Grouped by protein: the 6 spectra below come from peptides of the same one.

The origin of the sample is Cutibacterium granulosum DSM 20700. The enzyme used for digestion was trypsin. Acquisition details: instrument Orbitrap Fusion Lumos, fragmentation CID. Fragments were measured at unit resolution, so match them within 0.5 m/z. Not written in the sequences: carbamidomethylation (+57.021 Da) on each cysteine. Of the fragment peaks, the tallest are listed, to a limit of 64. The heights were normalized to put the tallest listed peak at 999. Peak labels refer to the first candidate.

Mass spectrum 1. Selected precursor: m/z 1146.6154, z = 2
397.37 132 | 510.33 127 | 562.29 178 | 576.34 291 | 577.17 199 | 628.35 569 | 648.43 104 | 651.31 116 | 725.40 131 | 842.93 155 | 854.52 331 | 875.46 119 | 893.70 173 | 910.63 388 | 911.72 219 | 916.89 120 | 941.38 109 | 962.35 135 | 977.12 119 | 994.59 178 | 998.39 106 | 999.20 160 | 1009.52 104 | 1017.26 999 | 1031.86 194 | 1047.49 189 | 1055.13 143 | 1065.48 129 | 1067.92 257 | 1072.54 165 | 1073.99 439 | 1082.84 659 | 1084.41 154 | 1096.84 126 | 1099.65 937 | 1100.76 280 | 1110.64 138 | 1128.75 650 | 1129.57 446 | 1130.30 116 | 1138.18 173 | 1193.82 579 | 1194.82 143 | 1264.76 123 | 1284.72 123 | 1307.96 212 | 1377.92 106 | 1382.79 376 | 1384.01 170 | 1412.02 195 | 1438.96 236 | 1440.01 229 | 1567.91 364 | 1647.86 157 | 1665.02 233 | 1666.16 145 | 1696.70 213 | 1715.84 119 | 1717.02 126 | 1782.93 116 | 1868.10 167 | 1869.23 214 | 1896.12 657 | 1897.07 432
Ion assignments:
- 397.37: y3 +HLK
- 510.33: y4 +I
- 910.63: y8
- 1096.84: y10 +SV
- 1193.82: y11 +P
- 1264.76: y12 +A
- 1438.96: y14 +SS
- 1567.91: y15 +E
- 1665.02: y16 +P
- 628.35: b6
- 854.52: b8 +PE
- 1099.65: b11 +SSA
- 1382.79: b14 +PSV
- 1782.93: b18
- 1896.12: b19 +I
- 1017.26: b20^2 +H
- 1073.99: b21^2 +L
- 1868.10: a19
- 725.40: y6 or b7
- 911.72: y8 isotope
- 1100.76: b11 isotope
- 1194.82: y11 isotope
- 1440.01: y14 isotope
- 1666.16: y16 isotope
- 1897.07: b19 isotope
Candidate peptides:
* MAVVARPESSAPSVGQQSIHLK | 0.99

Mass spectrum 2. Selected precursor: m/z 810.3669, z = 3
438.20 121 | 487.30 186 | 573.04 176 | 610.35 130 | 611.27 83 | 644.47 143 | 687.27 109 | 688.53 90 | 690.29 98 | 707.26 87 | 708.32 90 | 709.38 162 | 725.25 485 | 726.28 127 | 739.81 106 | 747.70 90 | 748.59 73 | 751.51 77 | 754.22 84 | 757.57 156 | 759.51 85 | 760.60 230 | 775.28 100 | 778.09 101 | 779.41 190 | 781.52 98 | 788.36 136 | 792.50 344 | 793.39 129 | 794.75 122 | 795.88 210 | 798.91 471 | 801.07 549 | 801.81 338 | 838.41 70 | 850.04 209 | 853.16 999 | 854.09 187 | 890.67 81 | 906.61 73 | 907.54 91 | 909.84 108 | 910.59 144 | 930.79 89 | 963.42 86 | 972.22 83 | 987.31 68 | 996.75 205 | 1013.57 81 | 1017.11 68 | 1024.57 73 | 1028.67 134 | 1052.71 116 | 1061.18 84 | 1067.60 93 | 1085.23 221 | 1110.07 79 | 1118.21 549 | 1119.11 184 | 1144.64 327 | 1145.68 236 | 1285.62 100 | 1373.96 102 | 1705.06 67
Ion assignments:
- 487.30: y4
- 779.41: y6 +YE
- 1144.64: y9 +PHM
- 573.04: y9^2
- 687.27: y11^2 +TQ
- 853.16: y14^2 +PSF
- 996.75: y17^2 +GDD
- 1061.18: y18^2 +E
- 1118.21: y19^2 +N
- 438.20: b4
- 610.35: b6 +GD
- 725.25: b7 +D
- 1285.62: b12
- 760.60: b14^2 +PH
- 907.54: b16^2 +MY
- 972.22: b17^2 +E
- 1028.67: b18^2 +L
- 1085.23: b19^2 +I
- 987.31: y17-18^2
- 707.26: b7-18
- 751.51: b14-18^2
- 910.59: y15^2 or y7
- 726.28: b7 isotope
- 1145.68: y9 isotope
Candidate peptides:
* GHNEGDDPSFTQPHMYELINK | 0.99

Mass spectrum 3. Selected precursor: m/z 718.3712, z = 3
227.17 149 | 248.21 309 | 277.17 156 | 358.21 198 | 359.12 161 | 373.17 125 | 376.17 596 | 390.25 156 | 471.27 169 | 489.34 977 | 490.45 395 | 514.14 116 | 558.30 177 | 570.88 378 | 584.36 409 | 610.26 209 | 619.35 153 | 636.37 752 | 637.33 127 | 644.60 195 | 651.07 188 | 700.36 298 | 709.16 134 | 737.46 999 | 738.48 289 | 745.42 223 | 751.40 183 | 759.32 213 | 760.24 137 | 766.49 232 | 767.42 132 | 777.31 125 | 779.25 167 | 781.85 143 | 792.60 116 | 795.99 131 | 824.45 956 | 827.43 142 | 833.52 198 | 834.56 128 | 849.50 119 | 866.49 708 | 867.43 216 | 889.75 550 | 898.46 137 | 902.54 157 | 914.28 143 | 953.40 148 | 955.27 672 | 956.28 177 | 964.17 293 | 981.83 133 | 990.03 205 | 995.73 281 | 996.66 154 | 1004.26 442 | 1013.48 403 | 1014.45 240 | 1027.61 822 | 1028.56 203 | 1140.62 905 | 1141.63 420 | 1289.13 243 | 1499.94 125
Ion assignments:
- 248.21: y2 +TK
- 376.17: y3 +Q
- 489.34: y4 +L
- 636.37: y5 +F
- 737.46: y6 +T
- 866.49: y7 +E
- 1013.48: y8 +F
- 964.17: y16^2
- 227.17: b2 +IL
- 471.27: b4 +DE
- 584.36: b5 +L
- 827.43: b7 +NE
- 898.46: b8 +A
- 1027.61: b9 +E
- 514.14: b9^2
- 1140.62: b10 +I
- 570.88: b10^2
- 644.60: b11^2 +F
- 709.16: b12^2 +E
- 759.32: b13^2 +T
- 889.75: b15^2 +FL
- 953.40: b16^2 +Q
- 1004.26: b17^2 +T
- 358.21: y3-18
- 849.50: y7-17
- 619.35: y5-17 or y10-18^2
- 490.45: y4 isotope
- 637.33: y5 isotope
- 738.48: y6 isotope
- 867.43: y7 isotope
- 1014.45: y8 isotope
- 1028.56: b9 isotope
- 1141.63: b10 isotope
Candidate peptides:
* ILDELNEAEIFETFLQTK | 0.99

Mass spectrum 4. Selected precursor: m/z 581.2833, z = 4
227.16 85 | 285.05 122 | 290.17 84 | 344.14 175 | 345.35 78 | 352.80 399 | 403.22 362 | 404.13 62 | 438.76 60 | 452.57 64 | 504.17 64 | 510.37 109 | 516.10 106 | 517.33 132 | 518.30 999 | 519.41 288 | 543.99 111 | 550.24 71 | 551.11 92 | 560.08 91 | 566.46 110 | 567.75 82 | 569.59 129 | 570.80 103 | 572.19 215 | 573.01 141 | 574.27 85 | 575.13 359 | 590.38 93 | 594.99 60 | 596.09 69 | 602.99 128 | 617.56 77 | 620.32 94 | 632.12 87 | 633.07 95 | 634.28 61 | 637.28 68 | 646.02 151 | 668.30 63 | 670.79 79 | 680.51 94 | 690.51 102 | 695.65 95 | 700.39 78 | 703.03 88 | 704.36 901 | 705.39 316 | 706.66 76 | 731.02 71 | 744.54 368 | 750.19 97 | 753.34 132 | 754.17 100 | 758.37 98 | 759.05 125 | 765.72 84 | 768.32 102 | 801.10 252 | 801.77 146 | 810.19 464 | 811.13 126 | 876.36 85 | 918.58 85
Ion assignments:
- 290.17: y2 +DR
- 403.22: y3 +L
- 518.30: y4 +D
- 704.36: y5 +W
- 352.80: y5^2
- 918.58: y7 +TL
- 596.09: y15^3
- 285.05: b2 +FH
- 703.03: b12^2
- 753.34: b13^2 +T
- 810.19: b14^2 +L
- 637.28: b11-18^2
- 744.54: b13-18^2
- 801.10: b14-18^2
- 519.41: y4 isotope
- 705.39: y5 isotope
Candidate peptides:
* FHHDVM(ox)LNSHGLTLWDLDR | 0.99

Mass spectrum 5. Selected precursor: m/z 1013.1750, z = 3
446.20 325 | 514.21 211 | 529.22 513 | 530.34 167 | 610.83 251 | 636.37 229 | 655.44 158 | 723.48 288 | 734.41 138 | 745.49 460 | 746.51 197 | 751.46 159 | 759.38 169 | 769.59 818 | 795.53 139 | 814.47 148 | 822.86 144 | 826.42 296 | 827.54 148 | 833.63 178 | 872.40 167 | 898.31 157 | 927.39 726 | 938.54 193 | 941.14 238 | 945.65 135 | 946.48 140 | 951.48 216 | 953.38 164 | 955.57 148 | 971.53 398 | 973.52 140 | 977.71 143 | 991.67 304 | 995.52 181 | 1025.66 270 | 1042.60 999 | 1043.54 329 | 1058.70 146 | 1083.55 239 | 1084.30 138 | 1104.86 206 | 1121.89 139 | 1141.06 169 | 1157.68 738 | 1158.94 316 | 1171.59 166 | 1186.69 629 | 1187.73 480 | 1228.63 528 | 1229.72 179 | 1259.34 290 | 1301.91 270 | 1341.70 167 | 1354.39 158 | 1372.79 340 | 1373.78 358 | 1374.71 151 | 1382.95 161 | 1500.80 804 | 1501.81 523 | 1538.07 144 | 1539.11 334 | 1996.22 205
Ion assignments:
- 529.22: y5
- 745.49: y7 +TD
- 945.65: y9 +SI
- 1042.60: y10 +P
- 1157.68: y11 +D
- 1228.63: y12 +A
- 1341.70: y13 +L
- 769.59: y15^2 +PV
- 833.63: y16^2 +Q
- 1083.55: y21^2
- 1354.39: y26^2
- 446.20: b5
- 759.38: b8 +PSE
- 872.40: b9 +L
- 971.53: b10 +V
- 1058.70: b11 +S
- 1186.69: b13 +GA
- 1372.79: b14 +W
- 1500.80: b15 +Q
- 941.14: b19^2
- 1382.95: b28^2
- 1373.78: b28-18^2
- 530.34: y5 isotope
- 746.51: y7 isotope
- 1043.54: y10 isotope
- 1187.73: b13 isotope
- 1229.72: y12 isotope
- 1501.81: b15 isotope
Candidate peptides:
* AATSDPSELVSGAWQPVLADPSITDPSAVR | 0.99

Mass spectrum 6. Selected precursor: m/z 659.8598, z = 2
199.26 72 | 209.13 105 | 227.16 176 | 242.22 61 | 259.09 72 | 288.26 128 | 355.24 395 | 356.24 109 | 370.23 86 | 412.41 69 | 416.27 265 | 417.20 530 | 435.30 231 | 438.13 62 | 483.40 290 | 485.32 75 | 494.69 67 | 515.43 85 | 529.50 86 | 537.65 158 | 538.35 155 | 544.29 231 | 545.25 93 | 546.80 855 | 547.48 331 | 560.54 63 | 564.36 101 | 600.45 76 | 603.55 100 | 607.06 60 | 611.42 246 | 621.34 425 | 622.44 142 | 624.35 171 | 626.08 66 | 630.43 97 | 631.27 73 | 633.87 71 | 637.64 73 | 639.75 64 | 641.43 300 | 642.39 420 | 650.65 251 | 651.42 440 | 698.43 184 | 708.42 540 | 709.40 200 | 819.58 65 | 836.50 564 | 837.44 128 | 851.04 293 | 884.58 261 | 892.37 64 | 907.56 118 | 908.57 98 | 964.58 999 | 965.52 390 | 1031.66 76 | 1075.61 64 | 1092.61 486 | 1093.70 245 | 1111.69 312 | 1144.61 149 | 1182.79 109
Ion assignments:
- 288.26: y2 +LR
- 435.30: y3 +F
- 564.36: y4 +E
- 621.34: y5 +G
- 708.42: y6 +S
- 836.50: y7 +Q
- 907.56: y8 +A
- 964.58: y9 +G
- 1092.61: y10 +Q
- 546.80: y10^2
- 603.55: y11^2 +I
- 227.16: b2 +II
- 355.24: b3 +Q
- 412.41: b4 +G
- 483.40: b5 +A
- 611.42: b6 +Q
- 698.43: b7 +S
- 884.58: b9 +GE
- 1031.66: b10 +F
- 1144.61: b11 +L
- 819.58: y7-17
- 1075.61: y10-17
- 209.13: b2-18
- 199.26: a2
- 356.24: b3 isotope
- 622.44: y5 isotope
- 709.40: y6 isotope
- 837.44: y7 isotope
- 965.52: y9 isotope
- 1093.70: y10 isotope
Candidate peptides:
* IIQGAQSGEFLR | 0.99

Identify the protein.
Alpha-ketoglutarate decarboxylase (kgd, U1F1W3).

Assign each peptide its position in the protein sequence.
IIQGAQSGEFLR (354-365), FHHDVMLNSHGLTLWDLDR (438-456), ILDELNEAEIFETFLQTK (523-540), GHNEGDDPSFTQPHMYELINK (781-801), AATSDPSELVSGAWQPVLADPSITDPSAVR (1106-1135), MAVVARPESSAPSVGQQSIHLK (1226-1247).

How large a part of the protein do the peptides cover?
122 out of 1260 residues (10%).